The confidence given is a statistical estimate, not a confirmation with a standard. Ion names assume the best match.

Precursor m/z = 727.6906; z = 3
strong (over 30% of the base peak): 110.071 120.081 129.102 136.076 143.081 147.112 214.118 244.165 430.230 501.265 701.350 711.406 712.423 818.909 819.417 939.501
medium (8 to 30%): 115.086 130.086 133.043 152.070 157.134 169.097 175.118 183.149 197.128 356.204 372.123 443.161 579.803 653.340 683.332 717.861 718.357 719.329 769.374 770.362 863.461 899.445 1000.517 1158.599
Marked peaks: 147.11: y1 | 430.23: y4 | 501.27: y5 | 711.41: y7 | 356.20: y7++ | 939.50: y9 | 899.45: y16++ | 143.08: b2 | 214.12: b3 | 701.35: b7 | 129.10: y1-H2O | 130.09: y1-NH3 | 683.33: b7-H2O | 115.09: a2 | 169.10: int. AP | 197.13: int. PV | 133.04: imm. C(cam)
Possible identities:
- AAAIGWMPVANC(+57.02)PMPLAPADK, 0.90
Mods: carbamidomethylation on C12; Molecular formula: C97H153N25O26S3; Share of listed intensity explained: 51%; Bond coverage: 9 of 20

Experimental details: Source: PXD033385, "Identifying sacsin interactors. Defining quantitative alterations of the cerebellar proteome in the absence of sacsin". Organisms in this study: Homo sapiens and Mus musculus. Conditions of this sample: strain: C57BL/6; material: cerebellum; genotype: Sacs knockout; extract: whole tissue lysate (8 M urea); method: Orbitrap Exploris 480. The protein sample was treated with trypsin for digestion. Fragmentation technique: HCD.